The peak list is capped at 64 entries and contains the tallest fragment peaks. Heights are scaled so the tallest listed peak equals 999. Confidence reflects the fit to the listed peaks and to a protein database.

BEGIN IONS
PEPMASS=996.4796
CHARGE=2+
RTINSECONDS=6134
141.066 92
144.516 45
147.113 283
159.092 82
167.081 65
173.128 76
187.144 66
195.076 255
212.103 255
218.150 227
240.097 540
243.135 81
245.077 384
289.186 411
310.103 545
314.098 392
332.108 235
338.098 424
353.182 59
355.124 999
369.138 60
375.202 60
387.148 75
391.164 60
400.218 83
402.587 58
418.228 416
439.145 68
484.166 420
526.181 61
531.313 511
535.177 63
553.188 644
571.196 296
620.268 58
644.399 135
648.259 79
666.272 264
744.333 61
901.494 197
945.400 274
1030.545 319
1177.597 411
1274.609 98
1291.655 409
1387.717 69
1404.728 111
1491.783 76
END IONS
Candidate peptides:
* [+42.0106]-QADETLDFEEQILEAAK (fairly confident)
Chemical formula: C86H134N20O34
Monoisotopic mass: 1990.9371 Da
Precursor error: +3.8 ppm
Intensity explained: 30%
From protein: Talin-2 (TLN2, Q9Y4G6)
Residues: 2335-2351
Assignments: 147.113 = y1, 218.150 = y2, 289.186 = y3, 418.228 = y4, 531.313 = y5, 644.399 = y6, 901.494 = y8, 1030.545 = y9, 1177.597 = y10, 400.218 = y4-H2O, 1274.609 = y11-H2O, 1387.717 = y12-H2O, 369.138 = internal EEQ-H2O, 387.148 = internal EEQ

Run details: The sample was sourced from Homo sapiens. Recorded for this sample: clinical group: rheumatoid arthritis; material: CD56+ NK cells; treatment: tocilizumab; time: 4 months; method: LC-MS/MS Q Exactive. Digested with trypsin. Precursors were fragmented using HCD.